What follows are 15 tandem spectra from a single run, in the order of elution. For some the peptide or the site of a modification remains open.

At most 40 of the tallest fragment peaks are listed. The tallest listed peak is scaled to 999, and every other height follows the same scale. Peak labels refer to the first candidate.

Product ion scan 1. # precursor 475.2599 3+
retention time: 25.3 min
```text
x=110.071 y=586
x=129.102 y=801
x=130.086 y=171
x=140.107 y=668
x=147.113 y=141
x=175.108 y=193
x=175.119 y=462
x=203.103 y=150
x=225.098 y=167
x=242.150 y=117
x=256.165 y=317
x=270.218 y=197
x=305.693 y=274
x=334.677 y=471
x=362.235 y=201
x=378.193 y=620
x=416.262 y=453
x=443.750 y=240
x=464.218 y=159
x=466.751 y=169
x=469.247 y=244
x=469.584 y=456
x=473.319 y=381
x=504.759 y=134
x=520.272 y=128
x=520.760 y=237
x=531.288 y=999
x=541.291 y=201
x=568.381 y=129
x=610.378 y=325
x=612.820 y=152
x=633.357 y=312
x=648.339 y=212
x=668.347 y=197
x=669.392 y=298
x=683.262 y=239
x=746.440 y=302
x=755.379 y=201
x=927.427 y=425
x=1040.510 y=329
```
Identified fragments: y1+ +R (175.119), y3+ +LQ (416.262), y4+ +D (531.288), y5+ +H (668.347), y5++ (334.677), y6+ +S (755.379), y6++ (378.193), y8+ +GD (927.427), y8++ (464.218), y9+ +L (1040.510), y9++ (520.760), y10++ +K(prop) (612.820), y11++ +A (648.339), b6+ (669.392), b9++ +SHD (504.759), prec-NH3+++ (469.584), internal-SH (225.098), internal-LQ (242.150), internal-AK(prop) (256.165), H immonium (110.071)
Interpretation: KAK(prop)LGDSHDLQR (high, 85%)

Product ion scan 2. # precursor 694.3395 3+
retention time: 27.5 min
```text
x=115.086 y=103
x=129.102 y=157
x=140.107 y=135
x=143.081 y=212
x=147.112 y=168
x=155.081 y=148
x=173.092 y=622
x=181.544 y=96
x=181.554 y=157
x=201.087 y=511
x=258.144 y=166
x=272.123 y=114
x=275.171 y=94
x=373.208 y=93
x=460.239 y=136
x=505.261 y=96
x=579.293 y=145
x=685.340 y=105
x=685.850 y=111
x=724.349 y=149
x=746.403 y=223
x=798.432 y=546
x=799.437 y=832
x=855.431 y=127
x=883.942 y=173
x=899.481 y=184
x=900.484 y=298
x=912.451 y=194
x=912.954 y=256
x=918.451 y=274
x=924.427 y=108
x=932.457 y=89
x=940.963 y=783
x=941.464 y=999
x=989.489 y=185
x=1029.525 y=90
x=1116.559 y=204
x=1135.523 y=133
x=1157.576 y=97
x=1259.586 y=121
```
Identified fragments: y1+ +K (147.112), y2+ +Q (275.171), y4+ +TE (505.261), y6+ +GK(prop) (746.403), y8+ +GD (918.451), y9+ +A (989.489), y11+ +PA (1157.576), y11++ (579.293), y18++ (855.431), y19++ +G (883.942), y20++ +G (912.451), y21++ +G (940.963), b2+ +AE (201.087), b12+ (924.427), y1-H2O+ (129.102), y2-NH3+ (258.144), y21-NH3++ (932.457), a2+ (173.092), internal-AA-CO (115.086), internal-AA (143.081), internal-PG (155.081), y20++ M+1 (912.954), y21++ M+1 (941.464)
Interpretation: AEGGGGGGRPGAPAAGDGK(prop)TEQK (moderate, 80%)

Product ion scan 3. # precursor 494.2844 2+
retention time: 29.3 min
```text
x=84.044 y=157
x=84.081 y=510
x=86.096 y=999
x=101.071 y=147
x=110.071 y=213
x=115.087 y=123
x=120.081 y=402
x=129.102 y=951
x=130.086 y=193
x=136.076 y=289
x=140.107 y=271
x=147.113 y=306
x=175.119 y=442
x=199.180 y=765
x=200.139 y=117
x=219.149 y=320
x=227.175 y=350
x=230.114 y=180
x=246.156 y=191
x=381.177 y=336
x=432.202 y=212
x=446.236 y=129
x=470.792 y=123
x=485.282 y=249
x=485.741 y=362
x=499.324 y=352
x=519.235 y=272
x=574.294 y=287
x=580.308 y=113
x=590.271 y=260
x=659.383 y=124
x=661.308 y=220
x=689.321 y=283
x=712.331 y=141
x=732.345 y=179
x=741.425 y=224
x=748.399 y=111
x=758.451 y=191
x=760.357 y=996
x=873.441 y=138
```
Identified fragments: y1+ +K (147.113), y4+ +PK(prop)A (499.324), y6+ +NQ (741.425), y1-H2O+ (129.102), y1-NH3+ (130.086), y2-H2O+ (200.139), a2+ (219.149), prec-H2O++ (485.282), Q-NH3 immonium (84.044), K-NH3 immonium (84.081), Q immonium (101.071), F immonium (120.081)
Interpretation: VFNQPK(prop)AK (low, 40%)

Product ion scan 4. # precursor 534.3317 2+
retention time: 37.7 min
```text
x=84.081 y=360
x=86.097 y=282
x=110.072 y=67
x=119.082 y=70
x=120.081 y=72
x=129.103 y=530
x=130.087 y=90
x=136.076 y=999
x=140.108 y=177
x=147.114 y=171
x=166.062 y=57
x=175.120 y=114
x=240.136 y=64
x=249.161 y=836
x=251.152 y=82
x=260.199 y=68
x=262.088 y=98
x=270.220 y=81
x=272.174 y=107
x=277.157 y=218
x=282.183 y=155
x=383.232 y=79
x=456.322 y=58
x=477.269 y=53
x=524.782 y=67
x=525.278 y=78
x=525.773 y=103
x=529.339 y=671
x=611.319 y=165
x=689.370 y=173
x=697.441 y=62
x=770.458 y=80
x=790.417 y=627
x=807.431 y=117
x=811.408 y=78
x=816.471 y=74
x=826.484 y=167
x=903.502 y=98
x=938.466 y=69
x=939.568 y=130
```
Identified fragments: y1+ +R (175.120), y2+ +P (272.174), y5+ +QLK(prop) (697.441), y6+ +E (826.484), y7+ +L (939.568), K-NH3 immonium (84.081), L/I immonium (86.097)
Interpretation: KLEQLK(prop)PR (low, 40%)

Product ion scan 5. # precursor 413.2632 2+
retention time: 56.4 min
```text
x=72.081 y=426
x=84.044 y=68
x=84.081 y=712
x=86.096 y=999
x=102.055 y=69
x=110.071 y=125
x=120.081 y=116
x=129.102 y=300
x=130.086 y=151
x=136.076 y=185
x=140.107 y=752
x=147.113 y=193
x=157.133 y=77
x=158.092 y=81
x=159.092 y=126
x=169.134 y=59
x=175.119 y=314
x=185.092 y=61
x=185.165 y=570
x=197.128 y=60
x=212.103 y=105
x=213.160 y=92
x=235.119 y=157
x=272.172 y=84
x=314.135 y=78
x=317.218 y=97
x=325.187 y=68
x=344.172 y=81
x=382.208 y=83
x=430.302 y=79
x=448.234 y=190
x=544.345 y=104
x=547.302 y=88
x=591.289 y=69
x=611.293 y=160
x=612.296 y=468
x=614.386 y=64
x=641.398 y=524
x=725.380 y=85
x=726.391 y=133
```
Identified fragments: y1+ +K (147.113), y3+ +GL (317.218), y4+ +L (430.302), y5+ +N (544.345), y6+ +P (641.398), y1-H2O+ (129.102), y1-NH3+ (130.086), a1+ (157.133), internal-PNL (325.187), internal-PNLG (382.208), K-NH3 immonium (84.081), L/I immonium (86.096)
Interpretation: K(prop)PNLGLK (high, 85%)

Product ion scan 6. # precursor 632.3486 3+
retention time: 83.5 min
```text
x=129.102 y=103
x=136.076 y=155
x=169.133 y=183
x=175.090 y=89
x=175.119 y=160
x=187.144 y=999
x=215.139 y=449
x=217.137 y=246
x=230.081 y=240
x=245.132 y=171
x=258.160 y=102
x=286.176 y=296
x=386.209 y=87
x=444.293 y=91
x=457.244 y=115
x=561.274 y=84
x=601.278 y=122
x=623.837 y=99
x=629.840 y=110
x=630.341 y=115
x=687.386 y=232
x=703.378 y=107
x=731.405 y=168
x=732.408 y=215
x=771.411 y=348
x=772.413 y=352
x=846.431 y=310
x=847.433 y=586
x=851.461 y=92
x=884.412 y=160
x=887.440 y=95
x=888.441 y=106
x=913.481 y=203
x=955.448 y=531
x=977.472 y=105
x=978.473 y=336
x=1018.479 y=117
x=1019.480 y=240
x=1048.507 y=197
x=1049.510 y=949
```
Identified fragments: y5+ (687.386), y7+ +PE (913.481), y7++ (457.244), b2+ +IT (215.139), y1-H2O+ (129.102), b8-H2O+ (851.461), a2+ (187.144)
Interpretation: ITIKNDPSLPEPK(prop)C(cam)VK (very low, 30%); alternatively ITIKNDPSLPEPKC(cam)VK(prop) (very low, 10%)
Positional isomers that this scan does not fully resolve.

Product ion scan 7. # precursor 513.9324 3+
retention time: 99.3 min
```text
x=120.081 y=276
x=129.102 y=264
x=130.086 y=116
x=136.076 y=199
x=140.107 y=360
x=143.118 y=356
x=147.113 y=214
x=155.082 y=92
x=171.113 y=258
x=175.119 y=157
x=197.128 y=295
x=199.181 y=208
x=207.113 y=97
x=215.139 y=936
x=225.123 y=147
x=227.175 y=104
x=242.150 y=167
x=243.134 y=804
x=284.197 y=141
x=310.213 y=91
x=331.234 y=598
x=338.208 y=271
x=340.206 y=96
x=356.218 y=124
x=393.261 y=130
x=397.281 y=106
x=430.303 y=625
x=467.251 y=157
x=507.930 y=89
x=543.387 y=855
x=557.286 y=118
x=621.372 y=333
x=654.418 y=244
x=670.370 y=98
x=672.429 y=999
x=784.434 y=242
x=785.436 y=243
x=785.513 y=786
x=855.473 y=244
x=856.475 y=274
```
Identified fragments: y1+ +K (147.113), y4+ +LC(cam)H (557.286), y5+ +I (670.370), y1-H2O+ (129.102), y1-NH3+ (130.086), prec-H2O+++ (507.930)
Interpretation: QADEIEK(prop)ILC(cam)HK (low, 40%)

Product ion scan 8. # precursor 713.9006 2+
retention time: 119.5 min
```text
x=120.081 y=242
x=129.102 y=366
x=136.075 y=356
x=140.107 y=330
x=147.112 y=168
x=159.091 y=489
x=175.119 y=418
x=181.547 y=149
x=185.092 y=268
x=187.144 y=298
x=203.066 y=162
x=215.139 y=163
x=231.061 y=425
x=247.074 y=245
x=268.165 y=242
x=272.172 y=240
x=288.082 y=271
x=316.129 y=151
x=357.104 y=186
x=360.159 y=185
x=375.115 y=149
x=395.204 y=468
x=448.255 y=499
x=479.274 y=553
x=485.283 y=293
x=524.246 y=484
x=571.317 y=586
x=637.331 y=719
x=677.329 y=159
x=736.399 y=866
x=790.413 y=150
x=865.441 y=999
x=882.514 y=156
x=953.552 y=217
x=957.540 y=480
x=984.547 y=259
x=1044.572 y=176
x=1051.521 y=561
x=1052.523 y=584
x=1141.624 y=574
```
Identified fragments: y1+ +K (147.112), y4+ +PGF (448.255), y8+ (957.540), y8++ (479.274), y9+ +S (1044.572), y10+ +P (1141.624), y10++ (571.317), y1-H2O+ (129.102), b3-H2O+ (268.165), F immonium (120.081)
Interpretation: ATLPSPDK(prop)LPGFK (low, 40%)

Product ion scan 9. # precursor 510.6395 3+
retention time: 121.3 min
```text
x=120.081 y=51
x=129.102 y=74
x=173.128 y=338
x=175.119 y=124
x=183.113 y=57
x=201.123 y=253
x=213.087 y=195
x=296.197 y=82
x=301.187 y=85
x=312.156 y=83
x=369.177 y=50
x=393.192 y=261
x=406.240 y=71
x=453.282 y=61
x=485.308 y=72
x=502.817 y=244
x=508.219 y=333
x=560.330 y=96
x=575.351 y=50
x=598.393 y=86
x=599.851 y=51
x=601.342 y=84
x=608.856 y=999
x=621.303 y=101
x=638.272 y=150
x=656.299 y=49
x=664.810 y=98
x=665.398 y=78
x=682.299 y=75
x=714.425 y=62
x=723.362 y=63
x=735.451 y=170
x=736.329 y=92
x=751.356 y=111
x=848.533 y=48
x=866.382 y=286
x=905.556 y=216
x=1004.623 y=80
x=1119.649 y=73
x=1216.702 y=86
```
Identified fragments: y3+ +GPK (301.187), y4+ +K(prop) (485.308), y5+ +L (598.393), y6+ +H (735.451), y7+ +L (848.533), y8+ +G (905.556), y8++ (453.282), y9+ +V (1004.623), y9++ (502.817), y10+ +D (1119.649), y10++ (560.330), y11+ +P (1216.702), y11++ (608.856), y11+++ (406.240), y12++ +I (665.398), b2+ +IS (201.123), y1-H2O+ (129.102), y11-H2O++ (599.851), b2-H2O+ (183.113), b3-H2O+ (296.197), a2+ (173.128), internal-PD (213.087), internal-PDV (312.156), internal-PDVG (369.177)
Interpretation: ISIPDVGLHLK(prop)GPK (high, 90%)

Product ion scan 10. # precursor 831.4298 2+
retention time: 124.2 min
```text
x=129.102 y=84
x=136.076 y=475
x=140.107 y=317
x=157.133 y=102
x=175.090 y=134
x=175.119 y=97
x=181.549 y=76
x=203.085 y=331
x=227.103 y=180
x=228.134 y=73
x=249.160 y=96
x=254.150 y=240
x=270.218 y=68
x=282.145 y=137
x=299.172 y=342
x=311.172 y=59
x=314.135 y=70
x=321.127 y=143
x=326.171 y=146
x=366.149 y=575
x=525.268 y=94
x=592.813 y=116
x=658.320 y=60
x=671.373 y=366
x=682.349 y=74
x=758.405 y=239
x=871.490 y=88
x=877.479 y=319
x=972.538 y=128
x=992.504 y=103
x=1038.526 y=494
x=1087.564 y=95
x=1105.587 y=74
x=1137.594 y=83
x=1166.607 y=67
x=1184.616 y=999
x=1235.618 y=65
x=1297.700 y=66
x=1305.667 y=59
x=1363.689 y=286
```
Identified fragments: y9+ (1038.526), y10+ +V (1137.594), y12+ +PE (1363.689), y12++ (682.349), b2+ +K(prop)N (299.172), b4+ +PE (525.268), y1-H2O+ (129.102), b2-NH3+ (282.145), a1+ (157.133), internal-PVN (311.172), internal-PEV (326.171), internal-PVNFAE (658.320)
Interpretation: K(prop)NPEVPVNFAEFSK (low, 40%)

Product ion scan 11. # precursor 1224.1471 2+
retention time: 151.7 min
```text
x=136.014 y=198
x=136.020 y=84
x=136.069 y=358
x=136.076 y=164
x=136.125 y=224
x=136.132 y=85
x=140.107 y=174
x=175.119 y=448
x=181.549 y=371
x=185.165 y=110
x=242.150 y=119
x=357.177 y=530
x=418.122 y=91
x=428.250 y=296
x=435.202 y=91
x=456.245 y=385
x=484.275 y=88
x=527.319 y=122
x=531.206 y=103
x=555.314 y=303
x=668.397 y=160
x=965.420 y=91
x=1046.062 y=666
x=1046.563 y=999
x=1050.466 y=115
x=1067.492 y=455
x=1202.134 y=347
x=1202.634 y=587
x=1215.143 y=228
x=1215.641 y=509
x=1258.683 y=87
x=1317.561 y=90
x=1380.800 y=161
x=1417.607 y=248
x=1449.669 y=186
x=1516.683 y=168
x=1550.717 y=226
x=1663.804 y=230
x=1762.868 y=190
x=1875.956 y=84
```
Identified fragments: y1+ +R (175.119), y10+ (1067.492), y19++ (1046.062), b2+ +K(prop)G (242.150), b3+ +D (357.177), b4+ +V (456.245), b5+ +V (555.314), b6+ +I (668.397), b12+ (1380.800), y10-NH3+ (1050.466), y13-NH3+ (1449.669), y14-NH3+ (1550.717), y15-NH3+ (1663.804), y16-NH3+ (1762.868), y17-NH3+ (1875.956), a4+ (428.250), a5+ (527.319), prec-H2O++ (1215.143), prec-NH3++ (1215.641), y19++ M+1 (1046.563)
Interpretation: K(prop)GDVVIVLTGWRPGSGFTNTMR (low, 40%)

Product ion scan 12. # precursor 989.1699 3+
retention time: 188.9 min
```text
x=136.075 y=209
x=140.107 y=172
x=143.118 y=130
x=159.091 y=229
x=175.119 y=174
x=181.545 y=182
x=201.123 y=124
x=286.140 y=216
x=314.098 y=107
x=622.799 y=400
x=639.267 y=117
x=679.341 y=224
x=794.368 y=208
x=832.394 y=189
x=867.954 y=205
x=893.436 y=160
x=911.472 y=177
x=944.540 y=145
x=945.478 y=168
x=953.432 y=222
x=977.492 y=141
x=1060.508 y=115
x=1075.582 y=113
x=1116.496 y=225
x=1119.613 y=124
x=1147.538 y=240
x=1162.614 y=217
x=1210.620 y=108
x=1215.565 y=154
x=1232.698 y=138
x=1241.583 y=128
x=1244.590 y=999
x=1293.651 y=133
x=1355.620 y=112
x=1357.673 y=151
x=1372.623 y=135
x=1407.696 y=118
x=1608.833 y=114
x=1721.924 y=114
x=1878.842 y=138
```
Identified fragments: y1+ +R (175.119), y6+ (832.394), y7+ +I (945.478), y8+ +D (1060.508), y9+ +S (1147.538), y10+ +P (1244.590), y10++ (622.799), y11+ +L (1357.673), y11++ (679.341), b3+ +GLD (286.140), b10+ (1119.613), b11+ +I (1232.698), b14+ +NFD (1608.833), b15+ +L (1721.924), a2+ (143.118), internal-IS (201.123), Y immonium (136.075)
Interpretation: GLDISNVK(prop)HVINFDLPSDIEEYVHR (very low, 35%)

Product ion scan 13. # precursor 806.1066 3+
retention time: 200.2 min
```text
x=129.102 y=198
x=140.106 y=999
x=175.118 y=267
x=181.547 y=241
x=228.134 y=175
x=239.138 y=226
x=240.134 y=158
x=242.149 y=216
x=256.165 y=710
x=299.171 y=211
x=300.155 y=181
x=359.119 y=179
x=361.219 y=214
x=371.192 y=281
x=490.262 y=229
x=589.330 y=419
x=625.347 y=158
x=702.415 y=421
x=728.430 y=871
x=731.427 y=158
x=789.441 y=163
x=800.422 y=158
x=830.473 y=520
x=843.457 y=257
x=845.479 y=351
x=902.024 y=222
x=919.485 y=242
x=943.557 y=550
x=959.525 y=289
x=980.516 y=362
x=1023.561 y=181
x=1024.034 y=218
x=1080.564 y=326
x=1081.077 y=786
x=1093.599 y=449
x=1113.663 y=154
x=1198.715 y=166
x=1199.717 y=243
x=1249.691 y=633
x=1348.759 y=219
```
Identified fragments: y1+ +R (175.118), y6+ (728.430), y7+ +D (843.457), y8+ +H (980.516), y9+ +L (1093.599), y11+ +GV (1249.691), y11++ (625.347), y12+ +V (1348.759), y13++ +L (731.427), y15++ +LD (845.479), y16++ +I (902.024), y18++ +QD (1023.561), y19++ +D (1081.077), b2+ +AK(prop) (256.165), b3+ +D (371.192), b2-NH3+ (239.138), internal-K(prop)D (300.155), internal-DQD (359.119)
Interpretation: AK(prop)DQDILDLVGVLHDPETLLR (high, 90%)

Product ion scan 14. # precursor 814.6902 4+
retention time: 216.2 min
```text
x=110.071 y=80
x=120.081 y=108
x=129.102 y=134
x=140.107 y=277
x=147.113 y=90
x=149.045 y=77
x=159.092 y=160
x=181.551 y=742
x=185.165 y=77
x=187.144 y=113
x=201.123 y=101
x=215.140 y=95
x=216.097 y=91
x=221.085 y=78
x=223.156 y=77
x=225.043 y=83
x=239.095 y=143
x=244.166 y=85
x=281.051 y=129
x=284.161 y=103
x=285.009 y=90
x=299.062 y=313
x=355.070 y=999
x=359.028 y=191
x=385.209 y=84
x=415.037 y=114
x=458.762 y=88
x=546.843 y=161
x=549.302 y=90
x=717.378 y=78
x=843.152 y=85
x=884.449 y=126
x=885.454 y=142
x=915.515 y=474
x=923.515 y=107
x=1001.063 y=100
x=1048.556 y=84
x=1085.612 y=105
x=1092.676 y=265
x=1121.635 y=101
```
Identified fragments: y1+ +K (147.113), y9+ (915.515), b3+ +SGA (216.097), b10+ (884.449), b21++ (1048.556), y1-H2O+ (129.102), b10+ M+1 (885.454)
Interpretation: SGAAQGLAEVMAGLGVEKLEK(prop)LMPEIVATASK via the M+1 peak (very low, 30%); alternatively SGAAQGLAEVMAGLGVEK(prop)LEKLMPEIVATASK via the M+1 peak (very low, 10%)
Positional isomers that this scan does not fully resolve.

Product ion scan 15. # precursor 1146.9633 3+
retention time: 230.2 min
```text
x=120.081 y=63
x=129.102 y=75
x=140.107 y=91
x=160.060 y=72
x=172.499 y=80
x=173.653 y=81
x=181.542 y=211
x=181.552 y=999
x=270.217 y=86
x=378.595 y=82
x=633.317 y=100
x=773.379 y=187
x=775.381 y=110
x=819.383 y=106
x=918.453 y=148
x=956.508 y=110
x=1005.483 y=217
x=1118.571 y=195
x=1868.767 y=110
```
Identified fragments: y6+ (633.317), y8+ +AD (819.383), y9+ +V (918.453), y10+ +S (1005.483), y11+ +L (1118.571), b8+ (773.379), y1-H2O+ (129.102)
Interpretation: AASQSTQVPTITEGVAAALLLLK(prop)LSVADSQAEAK via the M+1 peak (low, 40%)

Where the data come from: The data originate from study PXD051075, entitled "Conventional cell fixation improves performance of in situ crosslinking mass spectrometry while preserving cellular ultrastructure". Organisms in this study: Escherichia coli and Homo sapiens. Sample details: strain: A549; material: cells; treatment: no fixation; dose: 1 mM labeling reagent; time: 30 min labeling; medium: Ham's F-12K with 10% FBS. Digestion was done with trypsin. Tandem mass spectra were obtained on Orbitrap Eclipse by means of HCD fragmentation.